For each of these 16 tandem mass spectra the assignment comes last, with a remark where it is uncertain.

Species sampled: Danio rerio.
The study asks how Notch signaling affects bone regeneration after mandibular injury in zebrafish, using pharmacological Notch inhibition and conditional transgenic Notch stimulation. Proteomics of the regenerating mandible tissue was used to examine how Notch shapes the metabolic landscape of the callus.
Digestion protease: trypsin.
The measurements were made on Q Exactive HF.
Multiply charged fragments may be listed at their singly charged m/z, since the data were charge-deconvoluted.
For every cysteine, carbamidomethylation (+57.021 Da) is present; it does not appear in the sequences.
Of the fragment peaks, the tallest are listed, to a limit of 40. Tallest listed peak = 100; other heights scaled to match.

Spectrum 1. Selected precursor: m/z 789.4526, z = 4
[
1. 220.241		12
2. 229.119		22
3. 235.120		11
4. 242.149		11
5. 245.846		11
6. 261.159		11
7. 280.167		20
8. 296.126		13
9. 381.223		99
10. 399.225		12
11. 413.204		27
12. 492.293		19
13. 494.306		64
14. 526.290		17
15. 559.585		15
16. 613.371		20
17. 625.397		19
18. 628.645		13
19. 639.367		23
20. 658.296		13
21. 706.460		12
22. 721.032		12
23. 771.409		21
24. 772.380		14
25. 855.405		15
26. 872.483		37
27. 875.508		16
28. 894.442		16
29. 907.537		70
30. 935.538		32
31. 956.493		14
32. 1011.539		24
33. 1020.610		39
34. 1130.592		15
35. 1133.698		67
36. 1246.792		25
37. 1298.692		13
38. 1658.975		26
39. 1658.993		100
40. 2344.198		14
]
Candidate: LTPSITILGCNVNIPSEVIILNSIVLPHK
Est. probability: 90%
Other candidates: none close
Chemical formula: C143H244N36O41S; Precursor error: -0.7 ppm; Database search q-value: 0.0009; Protein's organism: Danio rerio; Order not shown by the fragments: L1-S4, I5-I14, P15-V18, N22-S23, I24-V25, P27-K29
Fragment matches: y3 = 381.22 | y4 = 494.31 | y6 = 706.46 | y8 = 907.54 | y9 = 1020.61 | y10 = 1133.70 | y11 = 1246.79 | y15 = 1658.99 | b4 = 399.23 | EV internal = 229.12 | PH internal = 235.12 | PSEV internal = 413.20 | PSEVI internal = 526.29 | PSEVII internal = 639.37

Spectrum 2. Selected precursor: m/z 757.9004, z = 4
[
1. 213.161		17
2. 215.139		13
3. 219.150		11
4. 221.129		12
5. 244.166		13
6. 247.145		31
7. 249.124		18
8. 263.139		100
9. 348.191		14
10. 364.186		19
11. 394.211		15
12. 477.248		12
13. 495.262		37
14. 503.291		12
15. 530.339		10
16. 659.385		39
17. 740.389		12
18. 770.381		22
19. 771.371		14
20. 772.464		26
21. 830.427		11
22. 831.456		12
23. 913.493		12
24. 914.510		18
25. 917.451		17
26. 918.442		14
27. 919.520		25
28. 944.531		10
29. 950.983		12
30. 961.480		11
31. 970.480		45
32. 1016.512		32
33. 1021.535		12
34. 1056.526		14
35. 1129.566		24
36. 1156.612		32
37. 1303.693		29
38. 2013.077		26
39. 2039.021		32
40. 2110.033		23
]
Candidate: DRVGVQDFVLLENHTSEVAFIENLRK
Est. probability: 90%
Other candidates: none close
Chemical formula: C134H214N38O42; Precursor error: -1.7 ppm; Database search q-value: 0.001; Protein's organism: Danio rerio; Order not shown by the fragments: D1-D7, L10-E17, N23-R25
Fragment matches: y4 = 530.34 | y5 = 659.39 | y6 = 772.46 | y7 = 919.52 | y17 = 2013.08 | b7 = 770.38 | b8 = 917.45 | b9 = 1016.51 | b17 2+ = 970.48 | b18 = 2039.02 | b19 = 2110.03 | b25 3+ = 961.48

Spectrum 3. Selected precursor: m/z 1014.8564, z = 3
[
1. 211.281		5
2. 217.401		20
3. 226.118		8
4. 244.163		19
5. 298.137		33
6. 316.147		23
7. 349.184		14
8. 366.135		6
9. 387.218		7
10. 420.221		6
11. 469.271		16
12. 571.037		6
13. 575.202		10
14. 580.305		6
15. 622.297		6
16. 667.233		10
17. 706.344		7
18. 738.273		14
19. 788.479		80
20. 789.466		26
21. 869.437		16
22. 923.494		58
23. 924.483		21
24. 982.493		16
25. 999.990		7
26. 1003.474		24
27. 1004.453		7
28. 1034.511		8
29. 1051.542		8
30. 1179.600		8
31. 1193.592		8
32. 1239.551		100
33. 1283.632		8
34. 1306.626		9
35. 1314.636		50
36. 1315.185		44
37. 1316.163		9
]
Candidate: VSEVPQQIHHQPVQQQQQPTQQPQPK
Est. probability: 90%
Other candidates: none close
Chemical formula: C131H208N42O42; Precursor error: +1.4 ppm; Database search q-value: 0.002; Protein's organism: Danio rerio; Order not shown by the fragments: V1-E3, V4-Q11, P12-Q16, P19-Q22, P23-Q24, P25-K26
Fragment matches: y2 = 244.16 | y4 = 469.27 | y8 = 923.49 | y9 = 1051.54 | y10 = 1179.60 | b3 = 316.15 | b11 = 1283.63 | y5-NH3 = 580.31 | y9-NH3 = 1034.51 | y20-NH3 2+ = 1193.59 | b3-H2O = 298.14

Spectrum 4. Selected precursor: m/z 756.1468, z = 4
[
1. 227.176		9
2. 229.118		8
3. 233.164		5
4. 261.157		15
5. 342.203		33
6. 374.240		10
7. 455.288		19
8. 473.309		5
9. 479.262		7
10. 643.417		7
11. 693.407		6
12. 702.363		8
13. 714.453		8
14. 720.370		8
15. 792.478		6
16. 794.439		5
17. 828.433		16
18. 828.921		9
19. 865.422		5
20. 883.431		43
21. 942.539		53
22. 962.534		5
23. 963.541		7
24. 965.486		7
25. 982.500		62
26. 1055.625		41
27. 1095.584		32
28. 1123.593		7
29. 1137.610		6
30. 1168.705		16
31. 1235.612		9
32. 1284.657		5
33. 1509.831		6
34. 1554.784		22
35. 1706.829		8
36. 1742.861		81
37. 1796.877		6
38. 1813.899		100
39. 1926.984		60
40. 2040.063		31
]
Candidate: VHLEPGSYVILASTYRPNQQGEFFLR
Est. probability: 90%
Other candidates: none close
Chemical formula: C139H209N37O39; Precursor error: +2.4 ppm; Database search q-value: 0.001; Protein's organism: Danio rerio; Order not shown by the fragments: V1-E4, P5-S7, S13-T14, Y15-R16, P17-R26
Fragment matches: y10 = 1235.61 | y12 = 1554.78 | y14 = 1742.86 | y15 = 1813.90 | y16 = 1926.98 | y17 = 2040.06 | b4 = 479.26 | b7 = 720.37 | b8 = 883.43 | b9 = 982.50 | b10 = 1095.58 | y15-NH3 = 1796.88 | b7-H2O = 702.36 | b8-H2O = 865.42 | IL internal = 227.18

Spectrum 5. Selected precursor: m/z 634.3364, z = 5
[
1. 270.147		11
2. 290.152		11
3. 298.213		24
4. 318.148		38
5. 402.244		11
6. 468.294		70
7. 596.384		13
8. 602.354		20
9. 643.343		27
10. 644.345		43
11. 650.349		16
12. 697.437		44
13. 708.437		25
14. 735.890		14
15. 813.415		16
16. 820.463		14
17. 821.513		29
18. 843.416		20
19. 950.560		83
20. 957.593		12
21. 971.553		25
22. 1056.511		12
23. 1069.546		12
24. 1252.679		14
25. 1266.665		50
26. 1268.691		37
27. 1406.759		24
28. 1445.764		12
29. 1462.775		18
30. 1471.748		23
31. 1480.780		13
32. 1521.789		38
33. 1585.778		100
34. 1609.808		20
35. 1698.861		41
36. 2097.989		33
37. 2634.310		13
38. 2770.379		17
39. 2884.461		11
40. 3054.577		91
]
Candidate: IGILHENFTTVRPEDPFEDFITKPPVR
Est. probability: 90%
Other candidates: none close
Chemical formula: C146H223N37O42; Precursor error: +0.2 ppm; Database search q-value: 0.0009; Protein's organism: Danio rerio; Order not shown by the fragments: G2-I3, L4-H5, E6-D15, P16-D19, F20-I21, P24-R27
Fragment matches: y4 = 468.29 | y5 = 596.38 | y6 = 697.44 | y8 = 957.59 | y12 = 1445.76 | y22 = 2634.31 | y24 = 2884.46 | y26 = 3054.58

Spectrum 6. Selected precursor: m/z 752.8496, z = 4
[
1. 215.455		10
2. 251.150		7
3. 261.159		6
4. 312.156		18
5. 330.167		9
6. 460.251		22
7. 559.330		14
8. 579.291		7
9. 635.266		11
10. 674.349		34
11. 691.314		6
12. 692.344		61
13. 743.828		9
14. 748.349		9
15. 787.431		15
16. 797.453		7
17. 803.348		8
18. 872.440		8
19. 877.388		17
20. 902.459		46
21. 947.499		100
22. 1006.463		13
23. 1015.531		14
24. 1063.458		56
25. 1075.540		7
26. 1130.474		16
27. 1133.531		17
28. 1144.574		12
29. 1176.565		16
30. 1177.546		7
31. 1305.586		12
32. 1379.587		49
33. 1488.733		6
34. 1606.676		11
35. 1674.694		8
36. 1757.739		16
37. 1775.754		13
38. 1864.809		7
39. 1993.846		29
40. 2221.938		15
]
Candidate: LHHNYGNHNYEPESTAELDIDVGQQK
Est. probability: 90%
Other candidates: none close
Chemical formula: C129H190N38O46; Precursor error: -0.1 ppm; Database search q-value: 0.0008; Protein's organism: Danio rerio; Order not shown by the fragments: L1-H2, H3-E11, P12-E13, S14-A16, G23-K26
Fragment matches: y4 = 460.25 | y5 = 559.33 | y6 = 674.35 | y7 = 787.43 | y8 = 902.46 | y9 = 1015.53 | y10 = 1144.57 | b2 = 251.15 | b11 = 1379.59 | b13 2+ = 803.35 | b16 = 1864.81 | b17 = 1993.85 | b19 = 2221.94 | b14-H2O = 1674.69 | b15-H2O = 1775.75 | prec-H2O 4+ = 748.35

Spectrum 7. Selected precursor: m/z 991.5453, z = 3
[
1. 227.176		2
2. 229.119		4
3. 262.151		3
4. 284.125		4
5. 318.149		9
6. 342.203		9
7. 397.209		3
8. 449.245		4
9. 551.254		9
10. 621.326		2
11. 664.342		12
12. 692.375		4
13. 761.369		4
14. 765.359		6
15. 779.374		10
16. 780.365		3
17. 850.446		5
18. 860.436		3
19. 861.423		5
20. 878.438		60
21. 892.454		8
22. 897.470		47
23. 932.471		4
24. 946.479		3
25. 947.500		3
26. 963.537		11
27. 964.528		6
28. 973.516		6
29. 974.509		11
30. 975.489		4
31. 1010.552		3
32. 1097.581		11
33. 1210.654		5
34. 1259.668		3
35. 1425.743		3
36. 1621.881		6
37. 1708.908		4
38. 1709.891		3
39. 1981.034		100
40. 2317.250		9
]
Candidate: LDILSNPDAIVLSPVSQLSIPINNHFR
Est. probability: 90%
Other candidates: none close
Chemical formula: C134H218N36O40; Precursor error: +0.3 ppm; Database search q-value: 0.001; Protein's organism: Danio rerio; Order not shown by the fragments: L1-D2, S5-N6, P7-L12, P14-V15, S16-Q17, P21-R27
Fragment matches: y7 = 897.47 | y7 2+ = 449.25 | y8 = 1010.55 | y9 = 1097.58 | y10 = 1210.65 | y12 = 1425.74 | y14 = 1621.88 | y15 = 1708.91 | y21 = 2317.25 | y23 2+ = 1259.67 | b2 = 229.12 | b3 = 342.20 | b8-H2O = 850.45 | PDA internal = 284.13 | PDAI internal = 397.21

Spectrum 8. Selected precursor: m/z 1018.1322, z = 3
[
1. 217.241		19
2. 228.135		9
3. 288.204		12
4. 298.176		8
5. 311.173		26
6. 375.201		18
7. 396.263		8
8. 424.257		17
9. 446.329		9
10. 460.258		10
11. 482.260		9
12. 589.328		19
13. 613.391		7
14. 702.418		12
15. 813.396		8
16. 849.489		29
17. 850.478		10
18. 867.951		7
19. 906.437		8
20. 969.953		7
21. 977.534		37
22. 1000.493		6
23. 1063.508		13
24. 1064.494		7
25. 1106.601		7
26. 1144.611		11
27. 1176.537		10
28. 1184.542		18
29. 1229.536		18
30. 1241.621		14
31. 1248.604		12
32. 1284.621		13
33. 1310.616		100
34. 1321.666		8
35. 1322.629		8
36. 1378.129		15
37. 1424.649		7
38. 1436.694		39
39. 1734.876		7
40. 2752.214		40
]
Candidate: AFSFEDRDNFCNIDDTQQFLTLAER
Est. probability: 90%
Other candidates: none close
Chemical formula: C132H194N36O46S; Precursor error: +2.6 ppm; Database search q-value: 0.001; Protein's organism: Danio rerio; Order not shown by the fragments: A1-F10, C11-I13, D15-Q17, T21-L22, A23-R25
Fragment matches: y3 = 375.20 | y5 = 589.33 | y6 = 702.42 | y7 = 849.49 | y8 = 977.53 | y11 = 1321.67 | y12 = 1436.69 | b10 = 1229.54

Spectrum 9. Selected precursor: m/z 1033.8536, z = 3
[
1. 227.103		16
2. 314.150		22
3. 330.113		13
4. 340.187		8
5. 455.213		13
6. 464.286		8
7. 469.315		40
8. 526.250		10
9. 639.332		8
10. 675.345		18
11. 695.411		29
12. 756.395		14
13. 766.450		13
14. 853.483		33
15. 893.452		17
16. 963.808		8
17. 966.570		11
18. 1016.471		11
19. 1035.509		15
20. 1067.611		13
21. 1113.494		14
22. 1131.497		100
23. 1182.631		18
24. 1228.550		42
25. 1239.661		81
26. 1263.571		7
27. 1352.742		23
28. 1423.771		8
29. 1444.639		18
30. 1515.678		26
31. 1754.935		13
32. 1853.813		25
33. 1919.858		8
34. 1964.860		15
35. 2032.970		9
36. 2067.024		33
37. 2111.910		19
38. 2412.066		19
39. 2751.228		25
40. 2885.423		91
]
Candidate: TIPPGPPQTPDEDPFSALGDTLSAPEPPKK
Est. probability: 90%
Other candidates: none close
Chemical formula: C139H215N33O47; Precursor error: -1.9 ppm; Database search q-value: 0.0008; Protein's organism: Danio rerio; Order not shown by the fragments: T1-I2, P3-D13, P14-S16, P25-E26, P27-K30
Fragment matches: y4 = 469.32 | y6 = 695.41 | y7 = 766.45 | y8 = 853.48 | y9 = 966.57 | y10 = 1067.61 | y11 = 1182.63 | y12 = 1239.66 | y13 = 1352.74 | y14 = 1423.77 | y17 = 1754.94 | y28 = 2885.42 | b20 = 2032.97 | PE internal = 227.10

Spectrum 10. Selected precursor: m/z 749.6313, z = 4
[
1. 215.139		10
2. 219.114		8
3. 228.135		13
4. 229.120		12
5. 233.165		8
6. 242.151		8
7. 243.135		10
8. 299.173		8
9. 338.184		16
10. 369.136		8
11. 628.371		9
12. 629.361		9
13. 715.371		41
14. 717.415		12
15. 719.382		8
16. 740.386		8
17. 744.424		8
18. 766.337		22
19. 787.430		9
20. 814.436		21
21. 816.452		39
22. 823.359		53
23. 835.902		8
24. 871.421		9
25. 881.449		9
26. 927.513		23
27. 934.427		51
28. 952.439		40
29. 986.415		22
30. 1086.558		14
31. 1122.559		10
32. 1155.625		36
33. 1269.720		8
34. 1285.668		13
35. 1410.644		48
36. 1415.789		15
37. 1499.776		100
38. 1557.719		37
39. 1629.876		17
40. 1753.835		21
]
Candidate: EEQIHSIDIGNEGSAFIEVLVGHSTSVK
Est. probability: 90%
Other candidates: none close
Chemical formula: C130H207N35O46; Precursor error: +0.9 ppm; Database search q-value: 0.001; Protein's organism: Danio rerio; Order not shown by the fragments: E1-D8, I9-G10, N11-G13, S14-A15, F16-I17, E18-V19, G22-K28
Fragment matches: y7 = 715.37 | y8 = 814.44 | y9 = 927.51 | y11 = 1155.63 | y13 = 1415.79 | y15 2+ = 787.43 | b8 = 952.44 | b10 = 1122.56 | b3-H2O = 369.14 | b8-H2O = 934.43 | IHS internal = 338.18

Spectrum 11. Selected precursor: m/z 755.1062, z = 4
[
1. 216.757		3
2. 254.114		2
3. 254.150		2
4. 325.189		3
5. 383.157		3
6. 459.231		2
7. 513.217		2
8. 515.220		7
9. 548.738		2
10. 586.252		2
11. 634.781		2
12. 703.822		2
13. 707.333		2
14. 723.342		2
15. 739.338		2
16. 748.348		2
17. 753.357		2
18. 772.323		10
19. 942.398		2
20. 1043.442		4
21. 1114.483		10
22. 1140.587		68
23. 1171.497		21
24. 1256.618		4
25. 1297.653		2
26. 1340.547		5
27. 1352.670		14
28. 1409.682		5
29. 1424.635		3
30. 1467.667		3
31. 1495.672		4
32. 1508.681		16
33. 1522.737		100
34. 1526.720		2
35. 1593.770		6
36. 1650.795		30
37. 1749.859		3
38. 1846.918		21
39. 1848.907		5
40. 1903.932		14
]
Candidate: (+42.01)-MICWLHCAGRFDREIDIGIPDSTGR
Est. probability: 60%
Other candidates: none close
Fragment matches: y16 = 1846.92 | y17 = 1903.93 | b7 = 1043.44 | b8 = 1114.48 | b9 = 1171.50 | b9 2+ = 586.25 | b17 3+ = 739.34 | y14-NH3 = 1526.72 | b7-H2O 2+ = 513.22 | b8-H2O 2+ = 548.74

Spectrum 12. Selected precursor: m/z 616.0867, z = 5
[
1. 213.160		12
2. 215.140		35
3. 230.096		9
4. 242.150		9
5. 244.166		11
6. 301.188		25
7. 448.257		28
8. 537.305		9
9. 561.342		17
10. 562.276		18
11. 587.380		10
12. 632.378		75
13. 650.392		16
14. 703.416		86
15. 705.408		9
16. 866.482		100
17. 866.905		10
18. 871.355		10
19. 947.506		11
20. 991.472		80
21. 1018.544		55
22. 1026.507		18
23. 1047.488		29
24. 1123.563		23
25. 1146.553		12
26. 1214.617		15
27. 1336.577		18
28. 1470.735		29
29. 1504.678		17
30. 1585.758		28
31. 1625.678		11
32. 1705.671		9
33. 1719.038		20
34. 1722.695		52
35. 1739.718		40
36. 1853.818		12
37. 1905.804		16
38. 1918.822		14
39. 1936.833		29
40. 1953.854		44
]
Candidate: TLSAGSHAEHEGKPYCNNPCYAALFGPK
Est. probability: 90%
Other candidates: none close
Chemical formula: C134H198N38O42S2; Precursor error: +0.1 ppm; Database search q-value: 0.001; Protein's organism: Danio rerio; Order not shown by the fragments: T1-L2, S3-H10, E11-N18, P27-K28
Fragment matches: y2 = 244.17 | y3 = 301.19 | y4 = 448.26 | y5 = 561.34 | y6 = 632.38 | y7 = 703.42 | y8 = 866.48 | y9 = 1026.51 | y10 = 1123.56 | b2 = 215.14 | b10 = 991.47 | b18 = 1953.85 | b18-NH3 = 1936.83

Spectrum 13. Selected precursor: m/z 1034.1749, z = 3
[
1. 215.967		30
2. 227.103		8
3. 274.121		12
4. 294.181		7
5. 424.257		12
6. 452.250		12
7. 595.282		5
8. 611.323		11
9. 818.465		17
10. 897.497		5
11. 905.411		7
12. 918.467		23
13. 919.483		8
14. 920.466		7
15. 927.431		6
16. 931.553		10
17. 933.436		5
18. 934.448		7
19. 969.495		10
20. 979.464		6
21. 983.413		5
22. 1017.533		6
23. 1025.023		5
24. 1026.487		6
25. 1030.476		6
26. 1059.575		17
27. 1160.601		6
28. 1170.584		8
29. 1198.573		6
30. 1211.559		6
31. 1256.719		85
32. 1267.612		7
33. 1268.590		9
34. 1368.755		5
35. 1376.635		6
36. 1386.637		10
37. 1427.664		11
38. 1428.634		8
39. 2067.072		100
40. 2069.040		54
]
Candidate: SWVSTSHSGTDLQTDNQPDILSSLLEAAK
Est. probability: 60%
Other candidates: none close
Fragment matches: y8 = 818.47 | y9 = 931.55 | y12 = 1256.72 | b2 = 274.12 | b10 = 1030.48 | b13 = 1386.64

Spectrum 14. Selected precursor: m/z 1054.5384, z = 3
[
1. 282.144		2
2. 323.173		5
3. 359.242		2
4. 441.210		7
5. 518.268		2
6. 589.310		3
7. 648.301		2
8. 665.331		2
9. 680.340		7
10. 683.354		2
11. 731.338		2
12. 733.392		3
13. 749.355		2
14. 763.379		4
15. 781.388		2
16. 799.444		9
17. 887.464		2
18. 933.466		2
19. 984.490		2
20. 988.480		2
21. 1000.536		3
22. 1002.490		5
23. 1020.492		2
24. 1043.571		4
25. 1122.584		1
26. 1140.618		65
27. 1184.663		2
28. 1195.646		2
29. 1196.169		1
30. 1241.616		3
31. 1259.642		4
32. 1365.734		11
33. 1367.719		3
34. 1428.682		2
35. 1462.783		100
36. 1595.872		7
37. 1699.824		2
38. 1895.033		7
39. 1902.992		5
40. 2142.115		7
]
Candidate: ASIPSASSAFTPAAPSQQPPQPPFPLAGSAQR
Est. probability: 90%
Other candidates: none close
Chemical formula: C141H217N39O44; Precursor error: -0.2 ppm; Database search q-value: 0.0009; Protein's organism: Danio rerio; Order not shown by the fragments: A1-T11, P12-A14, P15-Q18, P20-Q21, P23-F24, P25-L26, G28-R32
Fragment matches: y5 = 518.27 | y6 = 589.31 | y8 = 799.44 | y10 = 1043.57 | y11 = 1140.62 | y13 = 1365.73 | y14 = 1462.78 | y18 = 1902.99 | y21 = 2142.12 | b11 = 1020.49 | b14 = 1259.64 | b18 = 1699.82 | b11-H2O = 1002.49 | b14-H2O = 1241.62 | QPP internal = 323.17 | PSQQ internal = 441.21

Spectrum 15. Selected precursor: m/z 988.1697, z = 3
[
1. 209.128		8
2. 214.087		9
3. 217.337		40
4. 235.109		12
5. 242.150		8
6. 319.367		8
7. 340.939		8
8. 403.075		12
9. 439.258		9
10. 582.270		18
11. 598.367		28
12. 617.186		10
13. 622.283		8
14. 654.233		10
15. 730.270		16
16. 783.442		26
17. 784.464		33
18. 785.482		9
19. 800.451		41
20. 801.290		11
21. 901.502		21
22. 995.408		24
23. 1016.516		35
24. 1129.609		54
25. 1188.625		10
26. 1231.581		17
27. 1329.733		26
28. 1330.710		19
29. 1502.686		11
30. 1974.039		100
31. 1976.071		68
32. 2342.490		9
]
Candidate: FM(+15.99)CAQLNNPVLESISIIDTPGILSGEK
Est. probability: 90%
Other candidates: none close
Chemical formula: C129H212N32O43S2; Precursor error: +1.5 ppm; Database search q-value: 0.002; Protein's organism: Danio rerio; Order not shown by the fragments: F1-Q5, L6-N8, P9-I14, S15-I16, P20-K27
Fragment matches: y8 = 800.45 | y9 = 901.50 | y10 = 1016.52 | y11 = 1129.61 | y13 = 1329.73 | b5 = 654.23 | b8 = 995.41 | b13-H2O = 1502.69 | PVLE internal = 439.26

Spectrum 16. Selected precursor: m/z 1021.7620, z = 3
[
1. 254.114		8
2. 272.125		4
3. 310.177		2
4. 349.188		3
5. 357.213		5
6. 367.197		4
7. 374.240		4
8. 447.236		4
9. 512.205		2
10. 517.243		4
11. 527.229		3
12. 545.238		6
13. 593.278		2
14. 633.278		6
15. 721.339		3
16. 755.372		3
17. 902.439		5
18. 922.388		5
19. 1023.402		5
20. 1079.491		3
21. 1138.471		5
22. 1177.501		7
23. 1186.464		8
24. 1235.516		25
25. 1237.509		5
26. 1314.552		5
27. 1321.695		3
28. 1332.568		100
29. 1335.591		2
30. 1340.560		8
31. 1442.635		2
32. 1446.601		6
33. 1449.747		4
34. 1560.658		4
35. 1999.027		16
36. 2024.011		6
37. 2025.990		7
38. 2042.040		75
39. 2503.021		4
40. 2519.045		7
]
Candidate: SPSICPLFCDYYNNPPSECEWHYK
Est. probability: 99%
Other candidates: none close
Chemical formula: C137H187N33O42S3; Precursor error: -1.0 ppm; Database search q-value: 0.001; Protein's organism: Danio rerio; Order not shown by the fragments: S1-S3, I4-C5, P6-L7, C9-D10, S17-E18, C19-W21, Y23-K24
Fragment matches: y2 = 310.18 | y3 = 447.24 | y6 = 922.39 | y8 = 1138.47 | y9 = 1235.52 | y10 = 1332.57 | y11 = 1446.60 | y12 = 1560.66 | y19 = 2519.05 | b3 = 272.13 | b5 = 545.24 | b7 = 755.37 | b8 = 902.44 | b10 = 1177.50 | b11 = 1340.56 | y10-H2O = 1314.55 | b3-H2O = 254.11 | b4-H2O = 367.20 | b5-H2O = 527.23 | a5 = 517.24